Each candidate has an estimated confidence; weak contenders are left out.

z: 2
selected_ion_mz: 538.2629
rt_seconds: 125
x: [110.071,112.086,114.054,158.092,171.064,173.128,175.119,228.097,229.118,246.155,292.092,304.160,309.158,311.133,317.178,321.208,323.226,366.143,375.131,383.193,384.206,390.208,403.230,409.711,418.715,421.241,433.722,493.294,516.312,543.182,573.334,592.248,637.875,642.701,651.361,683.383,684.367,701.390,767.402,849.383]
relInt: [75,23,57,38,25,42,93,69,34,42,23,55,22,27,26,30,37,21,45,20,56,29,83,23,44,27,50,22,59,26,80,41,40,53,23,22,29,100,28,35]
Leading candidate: [Acetyl]-ANM[Oxidation]QGLVER
Probability correct: 0.99
Error: -1.4 ppm
Cleavages seen: 8 of 8
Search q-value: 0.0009
Species: Homo sapiens
Neutral mass: 1074.511 Da
Assigned peaks:
112.086,immonium R-17
114.054,b1
158.092,y1-17
175.119,y1
228.097,b2
229.118,int VE
304.160,y2
311.133,b3-64
375.131,b3
403.230,y3
516.312,y4
543.182,b5-17
573.334,y5
683.383,y6-18
684.367,y6-17
701.390,y6

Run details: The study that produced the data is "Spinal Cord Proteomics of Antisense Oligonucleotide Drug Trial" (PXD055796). The specimen is from Homo sapiens. The sample was digested using trypsin. Acquisition: HCD on Orbitrap Astral.